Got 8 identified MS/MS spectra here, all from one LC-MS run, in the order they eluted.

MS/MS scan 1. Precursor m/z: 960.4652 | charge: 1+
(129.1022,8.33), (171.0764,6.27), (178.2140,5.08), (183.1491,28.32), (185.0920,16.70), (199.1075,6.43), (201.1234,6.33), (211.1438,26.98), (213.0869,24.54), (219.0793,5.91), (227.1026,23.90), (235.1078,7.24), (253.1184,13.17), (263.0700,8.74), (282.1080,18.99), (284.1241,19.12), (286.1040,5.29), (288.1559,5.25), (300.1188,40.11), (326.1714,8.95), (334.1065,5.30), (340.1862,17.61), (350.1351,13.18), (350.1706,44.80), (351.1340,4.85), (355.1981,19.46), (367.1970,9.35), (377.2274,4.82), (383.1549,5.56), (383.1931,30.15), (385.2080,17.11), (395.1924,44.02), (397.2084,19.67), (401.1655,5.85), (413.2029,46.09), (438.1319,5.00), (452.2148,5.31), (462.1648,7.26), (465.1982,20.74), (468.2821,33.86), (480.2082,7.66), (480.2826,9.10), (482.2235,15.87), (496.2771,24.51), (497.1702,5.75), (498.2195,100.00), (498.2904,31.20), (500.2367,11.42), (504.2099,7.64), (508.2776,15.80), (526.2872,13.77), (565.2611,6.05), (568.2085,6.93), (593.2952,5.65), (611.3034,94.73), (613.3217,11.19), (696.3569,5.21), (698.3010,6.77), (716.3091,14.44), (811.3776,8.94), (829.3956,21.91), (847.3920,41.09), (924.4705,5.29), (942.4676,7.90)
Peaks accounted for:
y2: 253.12
y3: 350.17
y4: 465.20
b2: 211.14
b3: 340.19
b4: 397.21
b5: 496.28
b6: 611.30
y2-18: 235.11
b6-18: 593.30
a2: 183.15
a5: 468.28
DPS-18 internal: 282.11
PEG internal: 284.12
DPS internal: 300.12
PEGV internal: 383.19
EGVD internal: 401.17
PEGVD internal: 498.22
Assignment: LPEGVDPSF (0.99)

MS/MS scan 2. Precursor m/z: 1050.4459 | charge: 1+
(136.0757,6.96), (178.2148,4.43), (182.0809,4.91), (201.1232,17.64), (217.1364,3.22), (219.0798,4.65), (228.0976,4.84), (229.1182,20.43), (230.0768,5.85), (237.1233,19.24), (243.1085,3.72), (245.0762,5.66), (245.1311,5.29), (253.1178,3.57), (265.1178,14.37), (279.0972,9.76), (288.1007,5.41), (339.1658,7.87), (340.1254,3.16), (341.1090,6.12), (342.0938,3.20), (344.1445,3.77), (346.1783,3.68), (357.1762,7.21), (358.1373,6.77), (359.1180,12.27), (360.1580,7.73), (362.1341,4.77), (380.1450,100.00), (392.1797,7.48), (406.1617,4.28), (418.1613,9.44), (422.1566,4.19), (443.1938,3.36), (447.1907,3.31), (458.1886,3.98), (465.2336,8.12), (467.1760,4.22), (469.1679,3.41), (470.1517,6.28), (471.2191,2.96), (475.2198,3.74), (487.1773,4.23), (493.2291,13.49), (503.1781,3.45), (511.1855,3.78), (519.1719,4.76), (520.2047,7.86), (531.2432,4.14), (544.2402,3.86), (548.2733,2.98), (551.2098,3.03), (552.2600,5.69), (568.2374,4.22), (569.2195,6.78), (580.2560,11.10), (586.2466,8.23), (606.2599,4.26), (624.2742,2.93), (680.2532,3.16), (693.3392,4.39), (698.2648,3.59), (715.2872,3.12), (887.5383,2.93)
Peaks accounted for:
y1: 182.08
y2: 253.12
b2: 265.12
b3: 380.15
b4: 493.23
b5: 624.27
b4-18: 475.22
b5-18: 606.26
a2: 237.12
a4: 465.23
DLM internal: 360.16
YDL internal: 392.18
DLMS internal: 447.19
Y immonium: 136.08
Assignment: TYDLMSSAY (0.99)

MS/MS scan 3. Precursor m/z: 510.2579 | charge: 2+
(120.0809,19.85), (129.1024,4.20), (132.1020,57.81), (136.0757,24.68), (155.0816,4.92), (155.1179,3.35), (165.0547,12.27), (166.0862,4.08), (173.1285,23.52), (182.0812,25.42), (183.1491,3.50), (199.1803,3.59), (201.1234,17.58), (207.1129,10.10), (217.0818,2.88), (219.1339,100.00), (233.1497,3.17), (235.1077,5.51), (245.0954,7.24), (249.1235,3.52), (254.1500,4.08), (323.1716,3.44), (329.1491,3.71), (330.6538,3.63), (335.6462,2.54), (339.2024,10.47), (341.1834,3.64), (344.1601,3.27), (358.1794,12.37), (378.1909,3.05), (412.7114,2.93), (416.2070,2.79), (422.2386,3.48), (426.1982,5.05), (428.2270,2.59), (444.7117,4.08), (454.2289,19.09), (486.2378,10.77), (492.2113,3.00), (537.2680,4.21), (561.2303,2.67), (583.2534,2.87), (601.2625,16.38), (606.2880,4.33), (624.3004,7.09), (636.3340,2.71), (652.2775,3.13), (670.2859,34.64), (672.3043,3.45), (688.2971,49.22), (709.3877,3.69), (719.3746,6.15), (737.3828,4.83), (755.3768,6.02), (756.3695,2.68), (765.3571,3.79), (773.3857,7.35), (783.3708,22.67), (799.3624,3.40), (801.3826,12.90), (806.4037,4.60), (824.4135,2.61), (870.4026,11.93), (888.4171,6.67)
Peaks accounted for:
y1: 132.10
y2: 219.13
b2: 245.10
b3: 358.18
b4: 486.24
b5: 601.26
b6: 688.30
b7: 801.38
b8: 888.42
y2-18: 201.12
b4-64: 422.24
b5-64: 537.27
b5-18: 583.25
b6-64: 624.30
b6-18: 670.29
b7-64: 737.38
b7-18: 783.37
b8-64: 824.41
b8-18: 870.40
a7: 773.39
PLQ internal: 339.20
PLQD internal: 454.23
Assignment: M(+15.99)PLQDSISL (0.98)

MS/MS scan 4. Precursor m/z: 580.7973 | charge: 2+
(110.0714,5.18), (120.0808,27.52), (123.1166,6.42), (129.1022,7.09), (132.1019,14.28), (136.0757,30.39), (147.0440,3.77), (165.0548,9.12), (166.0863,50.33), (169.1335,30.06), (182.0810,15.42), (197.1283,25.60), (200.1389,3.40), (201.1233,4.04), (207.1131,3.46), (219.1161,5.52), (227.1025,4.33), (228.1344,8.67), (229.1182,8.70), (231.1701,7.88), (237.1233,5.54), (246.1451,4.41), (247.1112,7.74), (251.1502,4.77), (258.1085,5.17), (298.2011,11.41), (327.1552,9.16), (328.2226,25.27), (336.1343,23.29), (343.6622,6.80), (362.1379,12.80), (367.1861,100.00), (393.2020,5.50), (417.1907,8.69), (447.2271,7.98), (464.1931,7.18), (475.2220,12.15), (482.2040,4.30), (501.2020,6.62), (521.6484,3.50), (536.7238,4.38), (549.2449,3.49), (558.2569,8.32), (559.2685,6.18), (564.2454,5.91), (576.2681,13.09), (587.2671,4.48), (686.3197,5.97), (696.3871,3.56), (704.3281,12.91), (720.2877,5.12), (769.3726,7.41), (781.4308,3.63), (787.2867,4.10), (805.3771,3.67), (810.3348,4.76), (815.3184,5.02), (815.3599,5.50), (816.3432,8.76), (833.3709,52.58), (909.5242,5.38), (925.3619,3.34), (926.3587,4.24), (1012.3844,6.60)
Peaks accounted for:
y1: 132.10
y2: 231.17
y3: 328.22
b2: 247.11
b3: 362.14
b4: 475.22
b5: 576.27
b6: 704.33
b7: 833.37
b5-18: 558.26
b6-18: 686.32
b7-64: 769.37
b7-18: 815.36
b7-17: 816.34
a2: 219.12
a4: 447.23
a7: 805.38
Assignment: M(+15.99)VDITQEPVL (0.99)

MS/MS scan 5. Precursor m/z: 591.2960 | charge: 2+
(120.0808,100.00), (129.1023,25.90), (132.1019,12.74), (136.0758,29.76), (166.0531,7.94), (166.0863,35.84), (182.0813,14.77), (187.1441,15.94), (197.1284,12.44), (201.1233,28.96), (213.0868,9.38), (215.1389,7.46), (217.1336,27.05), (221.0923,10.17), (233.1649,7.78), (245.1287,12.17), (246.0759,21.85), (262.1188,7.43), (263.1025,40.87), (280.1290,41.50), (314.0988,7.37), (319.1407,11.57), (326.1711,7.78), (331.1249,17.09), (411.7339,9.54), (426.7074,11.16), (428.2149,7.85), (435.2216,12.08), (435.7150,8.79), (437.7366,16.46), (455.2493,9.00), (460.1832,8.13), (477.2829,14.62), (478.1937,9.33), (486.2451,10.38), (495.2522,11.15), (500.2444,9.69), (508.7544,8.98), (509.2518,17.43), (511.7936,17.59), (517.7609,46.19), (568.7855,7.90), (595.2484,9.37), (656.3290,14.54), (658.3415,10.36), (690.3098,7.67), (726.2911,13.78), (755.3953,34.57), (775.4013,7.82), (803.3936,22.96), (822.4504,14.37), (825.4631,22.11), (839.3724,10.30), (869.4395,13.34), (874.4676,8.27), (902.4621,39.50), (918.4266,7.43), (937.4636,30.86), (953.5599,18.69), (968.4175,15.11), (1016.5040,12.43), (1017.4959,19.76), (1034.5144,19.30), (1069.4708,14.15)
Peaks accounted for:
y1: 166.09
y2: 280.13
y8: 937.46
y9: 1034.51
y9^2: 517.76
b2: 245.13
b6: 690.31
b7: 803.39
b8: 902.46
b9: 1016.50
b9^2: 508.75
y2-18: 262.12
y2-17: 263.10
y9-17: 1017.50
y9-17^2: 509.25
b9-17^2: 500.24
a2: 217.13
a7: 775.40
a8: 874.47
PD internal: 213.09
PDSK internal: 428.21
PDSKDL internal: 656.33
F immonium: 120.08
Assignment: FPDSKDLVNF (0.99)
Likely co-fragmented peptide: LTELMFEHY (2+, m/z 591.78): y1 182.08, b2 215.14, y2 319.14, y4 595.25, y5 726.29, y6 839.37, y7 968.42, y8 1069.47

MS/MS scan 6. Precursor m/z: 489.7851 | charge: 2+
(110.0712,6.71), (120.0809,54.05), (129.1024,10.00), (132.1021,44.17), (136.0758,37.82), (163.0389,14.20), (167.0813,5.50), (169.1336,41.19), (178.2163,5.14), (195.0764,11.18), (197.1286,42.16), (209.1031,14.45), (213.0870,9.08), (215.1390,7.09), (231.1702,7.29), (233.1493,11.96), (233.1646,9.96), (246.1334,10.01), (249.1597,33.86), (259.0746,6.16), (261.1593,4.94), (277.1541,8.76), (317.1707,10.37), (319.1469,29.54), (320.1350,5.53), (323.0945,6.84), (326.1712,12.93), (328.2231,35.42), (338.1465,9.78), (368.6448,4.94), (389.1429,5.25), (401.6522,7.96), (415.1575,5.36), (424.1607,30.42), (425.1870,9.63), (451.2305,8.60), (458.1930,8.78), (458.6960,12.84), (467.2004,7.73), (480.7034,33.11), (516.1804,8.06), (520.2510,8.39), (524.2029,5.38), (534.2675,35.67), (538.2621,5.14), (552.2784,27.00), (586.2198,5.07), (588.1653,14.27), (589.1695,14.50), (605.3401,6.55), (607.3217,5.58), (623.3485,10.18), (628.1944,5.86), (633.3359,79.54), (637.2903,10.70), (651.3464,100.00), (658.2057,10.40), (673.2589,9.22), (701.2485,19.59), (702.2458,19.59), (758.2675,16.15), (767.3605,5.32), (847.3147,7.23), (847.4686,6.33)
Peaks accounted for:
y1: 132.10
y2: 231.17
y3: 328.22
b2: 209.10
b3: 338.15
b4: 451.23
b5: 552.28
b6: 651.35
b8: 847.47
b3-18: 320.14
b5-18: 534.27
b6-18: 633.34
b6-18^2: 317.17
a6: 623.35
H immonium: 110.07
Assignment: HAELTVPVL (0.99)

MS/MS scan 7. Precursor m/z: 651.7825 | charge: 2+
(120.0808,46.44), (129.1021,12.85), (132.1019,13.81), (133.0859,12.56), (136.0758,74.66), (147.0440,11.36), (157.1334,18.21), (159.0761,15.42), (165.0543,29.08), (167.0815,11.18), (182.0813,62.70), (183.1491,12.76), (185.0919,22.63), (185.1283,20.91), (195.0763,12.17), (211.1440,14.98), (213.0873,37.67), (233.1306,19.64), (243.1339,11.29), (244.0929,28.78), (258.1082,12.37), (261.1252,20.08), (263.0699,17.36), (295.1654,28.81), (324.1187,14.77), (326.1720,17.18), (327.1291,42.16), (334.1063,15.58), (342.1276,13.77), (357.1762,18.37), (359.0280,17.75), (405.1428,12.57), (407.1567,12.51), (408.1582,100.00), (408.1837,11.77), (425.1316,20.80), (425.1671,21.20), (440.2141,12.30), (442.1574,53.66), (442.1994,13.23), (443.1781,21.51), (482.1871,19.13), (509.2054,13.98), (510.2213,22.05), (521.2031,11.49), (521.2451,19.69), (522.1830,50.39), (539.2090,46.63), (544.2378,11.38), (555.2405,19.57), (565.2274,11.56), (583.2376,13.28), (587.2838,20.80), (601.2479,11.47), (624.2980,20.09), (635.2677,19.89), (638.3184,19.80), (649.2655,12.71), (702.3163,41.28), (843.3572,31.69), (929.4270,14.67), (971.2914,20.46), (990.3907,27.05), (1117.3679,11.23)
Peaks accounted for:
y1: 182.08
y2: 295.17
y3: 442.20
y5: 702.32
b2: 213.09
b3: 342.13
b4: 443.18
b6: 601.25
y5-64: 638.32
b2-18: 195.08
b3-18: 324.12
b4-18: 425.17
b5-18: 482.19
b6-18: 583.24
b8-18: 843.36
b9-18: 990.39
a2: 185.09
TGTP internal: 357.18
PYM(+15.99) internal: 408.16
TPYM(+15.99) internal: 509.21
PYM(+15.99)L internal: 521.25
Y immonium: 136.08
Assignment: (-17.03)-QTETGTPYM(+15.99)LY (0.99)

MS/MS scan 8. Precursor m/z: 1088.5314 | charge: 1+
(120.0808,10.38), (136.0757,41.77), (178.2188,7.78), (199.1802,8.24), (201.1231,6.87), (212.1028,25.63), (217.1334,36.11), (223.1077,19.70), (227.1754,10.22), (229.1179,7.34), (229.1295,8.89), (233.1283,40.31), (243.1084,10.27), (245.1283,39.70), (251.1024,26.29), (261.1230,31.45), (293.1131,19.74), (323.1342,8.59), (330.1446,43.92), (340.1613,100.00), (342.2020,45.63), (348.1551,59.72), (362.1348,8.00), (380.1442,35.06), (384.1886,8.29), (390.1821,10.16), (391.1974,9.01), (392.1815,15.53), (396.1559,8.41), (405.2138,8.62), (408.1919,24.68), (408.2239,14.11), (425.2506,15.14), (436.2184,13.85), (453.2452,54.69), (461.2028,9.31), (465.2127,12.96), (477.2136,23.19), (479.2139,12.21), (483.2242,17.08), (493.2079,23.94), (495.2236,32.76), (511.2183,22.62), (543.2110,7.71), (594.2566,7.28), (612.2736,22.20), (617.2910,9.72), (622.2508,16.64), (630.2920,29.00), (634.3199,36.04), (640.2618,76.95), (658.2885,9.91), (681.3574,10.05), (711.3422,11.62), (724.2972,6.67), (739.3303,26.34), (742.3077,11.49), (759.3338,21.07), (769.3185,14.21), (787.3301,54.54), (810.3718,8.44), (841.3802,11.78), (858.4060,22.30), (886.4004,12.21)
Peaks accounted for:
b2: 245.13
b3: 408.19
b4: 495.22
b5: 658.29
b6: 787.33
b7: 886.40
b4-18: 477.21
b6-18: 769.32
a2: 217.13
a5: 630.29
a6: 759.33
a7: 858.41
PYS-18 internal: 330.14
PYS internal: 348.16
SYE-18 internal: 362.13
SYE internal: 380.14
YEV internal: 392.18
SYEV internal: 479.21
PYSY internal: 511.22
YSYE internal: 543.21
PYSYE internal: 640.26
PYSYEV internal: 739.33
F immonium: 120.08
Y immonium: 136.08
Assignment: FPYSYEVAL (0.99)

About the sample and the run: Sample from Homo sapiens. Sample details: extract: HLA-I bound peptides (immunoprecipitation). Data were acquired on peptides that had not been treated with a protease. Spectra from Orbitrap Fusion Lumos, fragmentation method HCD.